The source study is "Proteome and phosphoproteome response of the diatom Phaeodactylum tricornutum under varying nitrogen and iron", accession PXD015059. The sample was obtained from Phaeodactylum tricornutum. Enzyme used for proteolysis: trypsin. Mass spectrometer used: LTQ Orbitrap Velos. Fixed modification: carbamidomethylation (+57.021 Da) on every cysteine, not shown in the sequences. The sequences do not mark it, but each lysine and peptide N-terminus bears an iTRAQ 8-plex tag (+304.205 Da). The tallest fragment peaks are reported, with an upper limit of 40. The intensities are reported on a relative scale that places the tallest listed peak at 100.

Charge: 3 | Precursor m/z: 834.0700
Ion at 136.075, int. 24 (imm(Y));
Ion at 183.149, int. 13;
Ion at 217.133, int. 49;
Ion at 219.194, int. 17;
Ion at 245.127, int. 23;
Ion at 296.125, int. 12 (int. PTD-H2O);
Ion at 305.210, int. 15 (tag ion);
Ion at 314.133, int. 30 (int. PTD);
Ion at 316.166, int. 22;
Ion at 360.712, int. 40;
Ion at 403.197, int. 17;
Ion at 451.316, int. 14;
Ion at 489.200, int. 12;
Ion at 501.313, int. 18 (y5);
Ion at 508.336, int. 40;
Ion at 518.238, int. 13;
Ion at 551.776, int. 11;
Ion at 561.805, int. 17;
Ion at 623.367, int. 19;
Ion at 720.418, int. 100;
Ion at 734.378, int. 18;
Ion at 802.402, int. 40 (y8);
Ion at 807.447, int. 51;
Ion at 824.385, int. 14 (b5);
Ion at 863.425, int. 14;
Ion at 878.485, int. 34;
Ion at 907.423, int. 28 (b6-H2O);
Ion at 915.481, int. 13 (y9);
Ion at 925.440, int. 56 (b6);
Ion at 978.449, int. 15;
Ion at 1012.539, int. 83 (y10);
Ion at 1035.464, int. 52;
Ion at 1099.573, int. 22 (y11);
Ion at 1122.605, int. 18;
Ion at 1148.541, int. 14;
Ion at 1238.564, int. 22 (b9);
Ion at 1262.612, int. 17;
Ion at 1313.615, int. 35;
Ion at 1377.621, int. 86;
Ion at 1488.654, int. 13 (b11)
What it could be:
1. TSDDTTPTDYSPIDADLGVGR 0.90
Modifications: only the fixed ones; Explained intensity: 34%; Cleavages seen: 8 of 20; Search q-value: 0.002; Protein's organism: Phaeodactylum tricornutum; Residues the ladder does not order: T1-T5, P7-D9, D14-D16, L17-R21